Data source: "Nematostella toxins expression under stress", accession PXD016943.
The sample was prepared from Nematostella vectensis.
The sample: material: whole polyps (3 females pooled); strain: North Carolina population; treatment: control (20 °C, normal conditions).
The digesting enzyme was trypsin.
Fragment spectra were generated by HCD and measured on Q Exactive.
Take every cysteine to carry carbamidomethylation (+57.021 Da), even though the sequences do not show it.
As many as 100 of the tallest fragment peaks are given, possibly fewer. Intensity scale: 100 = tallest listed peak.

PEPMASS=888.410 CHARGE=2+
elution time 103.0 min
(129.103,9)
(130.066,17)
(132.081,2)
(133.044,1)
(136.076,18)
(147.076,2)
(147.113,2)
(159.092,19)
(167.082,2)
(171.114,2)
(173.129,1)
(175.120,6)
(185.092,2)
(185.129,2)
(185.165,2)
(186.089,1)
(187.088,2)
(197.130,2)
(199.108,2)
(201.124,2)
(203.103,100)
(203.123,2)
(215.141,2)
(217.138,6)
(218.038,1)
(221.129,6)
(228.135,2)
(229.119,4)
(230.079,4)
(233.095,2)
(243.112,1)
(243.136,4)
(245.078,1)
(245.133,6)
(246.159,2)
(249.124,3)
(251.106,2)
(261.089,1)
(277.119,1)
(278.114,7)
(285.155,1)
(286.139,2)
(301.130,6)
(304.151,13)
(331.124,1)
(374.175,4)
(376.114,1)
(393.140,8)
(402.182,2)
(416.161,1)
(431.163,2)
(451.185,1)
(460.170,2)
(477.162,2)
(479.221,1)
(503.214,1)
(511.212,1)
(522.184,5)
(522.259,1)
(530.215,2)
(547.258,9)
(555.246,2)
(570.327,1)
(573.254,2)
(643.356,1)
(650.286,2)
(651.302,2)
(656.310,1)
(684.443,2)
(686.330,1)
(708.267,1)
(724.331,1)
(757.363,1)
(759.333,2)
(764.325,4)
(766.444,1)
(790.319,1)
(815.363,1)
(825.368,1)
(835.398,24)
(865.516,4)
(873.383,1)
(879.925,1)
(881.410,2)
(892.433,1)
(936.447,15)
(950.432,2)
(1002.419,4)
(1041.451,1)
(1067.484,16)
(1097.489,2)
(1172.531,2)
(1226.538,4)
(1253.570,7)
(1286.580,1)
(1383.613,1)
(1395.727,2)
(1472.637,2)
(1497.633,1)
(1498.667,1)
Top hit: MLEEQQNEGINWTPS
How sure: very high
Chemical formula: C75H114N20O28S; Monoisotopic mass: 1774.7832 Da; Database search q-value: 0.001; Taxon: Nematostella vectensis; Observed mass: 1774.805 Da; Peptide ends: one end was not made by the enzyme; Stretches of unproven order: M1-L2, G9-I10, P14-S15
Identified fragments: imm W (159.092), y2-H2O (185.092), y2 (203.103), a2 (217.138), b2 (245.133), internal GIN (285.155), y3-H2O (286.139), y3 (304.151), b3 (374.175), b4 (503.214), y7-NH3 (757.363), b6 (759.333), b7 (873.383), b8 (1002.419), b9-H2O (1041.451), b10 (1172.531), b11 (1286.580), b12 (1472.637)